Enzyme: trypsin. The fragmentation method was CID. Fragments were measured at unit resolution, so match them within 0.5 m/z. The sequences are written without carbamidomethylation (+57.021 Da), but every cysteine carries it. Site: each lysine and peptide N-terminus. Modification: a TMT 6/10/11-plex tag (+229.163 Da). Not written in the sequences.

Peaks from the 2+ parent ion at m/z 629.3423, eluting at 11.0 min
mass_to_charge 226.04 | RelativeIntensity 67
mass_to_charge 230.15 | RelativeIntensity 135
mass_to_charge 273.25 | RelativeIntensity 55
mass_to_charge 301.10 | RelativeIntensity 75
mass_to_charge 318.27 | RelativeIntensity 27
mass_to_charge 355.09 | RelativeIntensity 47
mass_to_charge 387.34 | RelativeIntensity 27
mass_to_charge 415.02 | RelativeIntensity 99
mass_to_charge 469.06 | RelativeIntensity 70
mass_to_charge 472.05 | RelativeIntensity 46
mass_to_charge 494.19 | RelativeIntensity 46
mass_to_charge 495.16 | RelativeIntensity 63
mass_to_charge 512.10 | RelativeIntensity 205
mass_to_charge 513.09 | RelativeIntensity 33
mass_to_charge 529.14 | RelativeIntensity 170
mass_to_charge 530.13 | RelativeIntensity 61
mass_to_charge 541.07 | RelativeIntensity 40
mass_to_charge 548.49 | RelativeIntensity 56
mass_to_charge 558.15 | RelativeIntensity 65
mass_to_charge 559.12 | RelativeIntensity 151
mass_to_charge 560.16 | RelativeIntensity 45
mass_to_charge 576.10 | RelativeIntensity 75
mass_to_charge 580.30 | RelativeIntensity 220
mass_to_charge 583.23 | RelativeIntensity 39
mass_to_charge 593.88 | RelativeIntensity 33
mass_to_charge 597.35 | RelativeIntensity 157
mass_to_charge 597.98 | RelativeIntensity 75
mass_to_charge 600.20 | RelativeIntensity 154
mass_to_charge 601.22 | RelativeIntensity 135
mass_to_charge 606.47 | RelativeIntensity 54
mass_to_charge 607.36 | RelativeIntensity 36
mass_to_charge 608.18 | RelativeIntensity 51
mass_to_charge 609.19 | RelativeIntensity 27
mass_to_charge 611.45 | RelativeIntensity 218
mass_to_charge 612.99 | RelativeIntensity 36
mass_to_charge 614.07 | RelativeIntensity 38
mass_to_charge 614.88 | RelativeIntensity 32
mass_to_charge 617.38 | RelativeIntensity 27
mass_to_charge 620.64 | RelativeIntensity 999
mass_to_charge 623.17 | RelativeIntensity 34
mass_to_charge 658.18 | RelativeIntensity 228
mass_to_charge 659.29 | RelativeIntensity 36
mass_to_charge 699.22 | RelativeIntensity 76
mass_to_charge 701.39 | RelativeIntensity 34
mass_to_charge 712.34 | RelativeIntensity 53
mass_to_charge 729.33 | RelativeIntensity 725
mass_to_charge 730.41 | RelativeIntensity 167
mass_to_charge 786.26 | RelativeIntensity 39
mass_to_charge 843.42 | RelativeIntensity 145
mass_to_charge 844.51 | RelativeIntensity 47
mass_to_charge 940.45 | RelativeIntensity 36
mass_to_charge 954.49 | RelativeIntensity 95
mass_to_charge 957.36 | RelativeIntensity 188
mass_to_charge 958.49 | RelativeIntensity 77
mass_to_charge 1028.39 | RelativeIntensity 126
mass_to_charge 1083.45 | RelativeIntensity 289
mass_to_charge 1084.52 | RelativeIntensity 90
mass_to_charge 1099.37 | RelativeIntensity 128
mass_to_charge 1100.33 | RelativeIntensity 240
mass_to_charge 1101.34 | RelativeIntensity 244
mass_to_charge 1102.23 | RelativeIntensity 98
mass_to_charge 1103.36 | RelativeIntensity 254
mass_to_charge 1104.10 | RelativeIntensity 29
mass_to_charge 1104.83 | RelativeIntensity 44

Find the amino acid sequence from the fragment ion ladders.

In neutral form, the 2+ precursor at m/z 629.3423 has a mass of 1256.670 Da.

y ions: C-terminus first, starting mass water plus a proton (19.018):
y 529.14: +510.12 = an open gap
y 600.20: +71.06 = A
y 699.22: +99.02 = V
y 786.26: +87.04 = S
y 843.42: +57.16 = G
y 957.36: +113.94 = N
Step from the last y ion to MH+: 300.32 = A with the terminal +229.16

b series | from N-terminus | start H+ (1.007):
b1 301.10: +300.09 = A with the terminal +229.16
b3 472.05: +170.95 = a gap, perhaps G + N
b4 559.12: +87.07 = S
b5 658.18: +99.06 = V
b6 729.33: +71.15 = A
b8 954.49: +225.16 = a gap, perhaps P + Q
b9 1083.45: +128.96 = E
Delta mass, final b ion to full peptide (MH+ minus water): 156.22 = R

So far the sequence reads ANGSVA<gap 225.16>ER, with masses in place of the unread parts.

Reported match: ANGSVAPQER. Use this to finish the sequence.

225.16 = PQ (calculated 225.111)
Total: 1256.668 Da calculated, 1256.670 Da from the precursor.

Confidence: 0.99
Peaks accounted for:
mz,ion
620.64,parent-H2O^2
729.33,b6
1083.45,b9
658.18,b5
512.10,y4-NH3
957.36,y9
529.14,y4
730.41,b6 M+1
600.20,y5
559.12,b4
843.42,y8
415.02,b2 or y3-NH3
954.49,b8
1084.52,b9 M+1
958.49,y9 M+1
699.22,y6
301.10,b1
530.13,y4 M+1
273.25,a1
712.34,b6-NH3
844.51,y8 M+1
472.05,b3
560.16,b4 M+1
541.07,b4-H2O
786.26,y7
583.23,y5-NH3
659.29,b5 M+1
513.09,y4-NH3 M+1